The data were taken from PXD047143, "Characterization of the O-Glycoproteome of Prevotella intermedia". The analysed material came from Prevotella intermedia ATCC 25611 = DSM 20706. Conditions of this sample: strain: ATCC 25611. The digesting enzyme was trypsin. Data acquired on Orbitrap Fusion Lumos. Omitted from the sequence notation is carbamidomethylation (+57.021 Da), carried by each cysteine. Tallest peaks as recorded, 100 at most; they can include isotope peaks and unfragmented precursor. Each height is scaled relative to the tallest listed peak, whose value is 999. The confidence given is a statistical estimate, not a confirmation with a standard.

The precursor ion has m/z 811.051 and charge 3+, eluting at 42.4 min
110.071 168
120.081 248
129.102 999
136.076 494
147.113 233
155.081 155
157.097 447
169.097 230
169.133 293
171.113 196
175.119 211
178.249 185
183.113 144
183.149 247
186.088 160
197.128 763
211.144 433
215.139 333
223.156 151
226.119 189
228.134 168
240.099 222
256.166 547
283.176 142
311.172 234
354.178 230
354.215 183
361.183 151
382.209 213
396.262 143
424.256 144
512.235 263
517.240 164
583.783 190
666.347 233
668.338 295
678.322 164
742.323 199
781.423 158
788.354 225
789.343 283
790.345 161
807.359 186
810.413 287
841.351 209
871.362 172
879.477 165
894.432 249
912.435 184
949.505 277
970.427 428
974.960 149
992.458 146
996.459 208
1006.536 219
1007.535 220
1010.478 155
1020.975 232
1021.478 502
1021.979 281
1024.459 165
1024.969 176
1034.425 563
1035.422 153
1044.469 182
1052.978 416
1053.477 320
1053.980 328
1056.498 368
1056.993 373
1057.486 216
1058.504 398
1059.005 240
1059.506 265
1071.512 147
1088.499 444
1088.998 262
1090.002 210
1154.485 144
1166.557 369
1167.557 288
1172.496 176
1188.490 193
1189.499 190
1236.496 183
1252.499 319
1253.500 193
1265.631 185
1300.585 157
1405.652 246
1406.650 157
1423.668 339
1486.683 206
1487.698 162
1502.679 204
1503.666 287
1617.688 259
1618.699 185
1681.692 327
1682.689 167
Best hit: VGVAGGPVIDWKW[+31.9898]YEAM[+15.9949]YGER
Chance of being right: 0.85
Elemental formula: C111H159N27O33S; Explained intensity: 45%; Bonds covered: 11 of 20; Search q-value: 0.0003; Neutral mass: 2430.131 Da
Fragment annotation:
a2 129.102
imm(Y) 136.076
b2 157.097
y1 175.119
int(AGG) 186.088
int(GVA) 228.134
b3 256.166
int(GGPV) 311.172
y3 361.183
y6-CH4SO 678.322
y6 742.323
y7-CH4SO 807.359
y12^2 841.351
y7 871.362
y8-CH4SO 970.427
y17-CH4SO^2 1020.975
y17-CH4SO^2 13C 1021.478
y17-CH4SO^2 13C2 1021.979
y16^2 1024.459
y16^2 13C 1024.969
y8 1034.425
y8 13C 1035.422
y17-NH3^2 1044.469
y17^2 1052.978
y17^2 13C 1053.477
y17^2 13C2 1053.980
y18-CH4SO^2 1056.498
y18-CH4SO^2 13C 1056.993
y18-CH4SO^2 13C2 1057.486
y18^2 1088.499
y18^2 13C 1088.998
y9-CH4SO 1188.490
y9-CH4SO 13C 1189.499
y9 1252.499
y9 13C 1253.500
y11-CH4SO 1502.679
y12 1681.692
y12 13C 1682.689